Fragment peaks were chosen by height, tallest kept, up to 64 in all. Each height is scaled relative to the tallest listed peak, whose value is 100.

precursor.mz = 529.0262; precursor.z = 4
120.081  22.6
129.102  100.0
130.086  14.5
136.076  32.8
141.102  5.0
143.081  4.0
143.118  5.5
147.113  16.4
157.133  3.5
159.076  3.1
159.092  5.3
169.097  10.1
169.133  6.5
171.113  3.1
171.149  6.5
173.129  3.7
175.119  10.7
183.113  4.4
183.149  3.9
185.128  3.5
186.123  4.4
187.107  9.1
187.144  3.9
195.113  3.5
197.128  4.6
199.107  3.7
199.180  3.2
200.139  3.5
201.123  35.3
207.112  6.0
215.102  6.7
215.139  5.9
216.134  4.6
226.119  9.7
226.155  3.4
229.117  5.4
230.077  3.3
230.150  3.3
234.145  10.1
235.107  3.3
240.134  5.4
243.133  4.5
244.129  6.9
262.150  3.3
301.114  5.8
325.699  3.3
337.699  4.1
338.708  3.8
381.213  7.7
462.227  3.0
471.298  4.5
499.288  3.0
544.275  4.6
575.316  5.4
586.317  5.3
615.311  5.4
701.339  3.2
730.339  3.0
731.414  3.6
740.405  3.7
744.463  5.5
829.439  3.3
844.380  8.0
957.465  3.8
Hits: {"VDISGVKVDDKINDAYFSK": "99%"}
Mods: none | Elemental formula: C94H149N23O32 | Calculated mass: 2112.0739 Da | Intensity explained: 53% | Cleavages seen: 9 of 18 | Observed mass: 2112.076 Da
Fragment annotation: {"147.11": "y1", "234.15": "y2", "381.21": "y3", "544.28": "y4", "615.31": "y5", "730.34": "y6", "844.38": "y7", "957.47": "y8", "215.10": "b2", "129.10": "y1-H2O", "130.09": "y1-NH3", "216.13": "y2-H2O", "187.11": "a2", "226.12": "int SGV-H2O", "244.13": "int SGV", "301.11": "int NDA", "120.08": "immonium F", "136.08": "immonium Y"}

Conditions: The protein sample was treated with trypsin for digestion. Precursors were fragmented using HCD; instrument: Q Exactive.